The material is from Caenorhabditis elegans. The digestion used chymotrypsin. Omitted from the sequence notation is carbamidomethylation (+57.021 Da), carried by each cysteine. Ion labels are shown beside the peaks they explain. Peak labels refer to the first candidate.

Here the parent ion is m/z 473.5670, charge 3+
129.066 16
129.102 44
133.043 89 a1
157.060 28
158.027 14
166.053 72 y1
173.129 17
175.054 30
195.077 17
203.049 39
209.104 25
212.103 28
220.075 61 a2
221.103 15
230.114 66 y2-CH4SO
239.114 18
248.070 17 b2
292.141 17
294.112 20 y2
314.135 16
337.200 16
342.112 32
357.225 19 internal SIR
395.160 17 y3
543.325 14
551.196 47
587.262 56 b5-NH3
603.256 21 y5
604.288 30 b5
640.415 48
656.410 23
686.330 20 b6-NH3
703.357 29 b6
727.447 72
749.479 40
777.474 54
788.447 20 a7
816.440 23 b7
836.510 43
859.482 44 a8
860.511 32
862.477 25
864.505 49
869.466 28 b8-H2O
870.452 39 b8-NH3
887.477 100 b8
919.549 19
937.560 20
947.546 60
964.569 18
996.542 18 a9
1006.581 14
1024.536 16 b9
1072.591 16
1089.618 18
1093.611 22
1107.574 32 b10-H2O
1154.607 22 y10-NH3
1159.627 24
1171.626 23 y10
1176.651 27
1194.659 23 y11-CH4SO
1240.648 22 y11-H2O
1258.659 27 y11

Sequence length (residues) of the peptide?
12 amino acid residues.

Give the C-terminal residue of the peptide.
Methionine, symbol M.

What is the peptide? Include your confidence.
1. CSSIRVIAHTQM[Oxidation] [99%]

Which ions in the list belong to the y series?
y1, y2, y3, y5, y10 and y11.

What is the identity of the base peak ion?
The signal at m/z 887.477 is annotated b8: the first 8 residues (CSSIRVIA), charge 1+.

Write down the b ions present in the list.
b2, b5, b6, b7, b8 and b9.

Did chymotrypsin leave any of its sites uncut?
Missed sites: 0.